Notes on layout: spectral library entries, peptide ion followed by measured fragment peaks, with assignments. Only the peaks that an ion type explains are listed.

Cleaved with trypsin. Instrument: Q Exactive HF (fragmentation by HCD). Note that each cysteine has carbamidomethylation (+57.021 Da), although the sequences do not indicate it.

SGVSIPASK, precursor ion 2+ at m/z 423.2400
117.066 11 [a2]
129.102 54 [y1-H2O]
130.086 12 [y1-NH3]
145.061 19 [b2]
147.113 18 [y1]
216.134 5 [a3]
226.119 6 [b3-H2O]
234.145 17 [y2]
244.128 9 [b3]
256.129 8 [int(PAS)]
282.182 2 [int(IPA)]
305.181 5 [y3]
313.152 9 [b4-H2O]
331.163 2 [b4]
384.224 8 [y4-H2O]
402.234 100 [y4]
515.319 11 [y5]
602.349 57 [y6]
758.438 2 [y8]
ID confidence: confident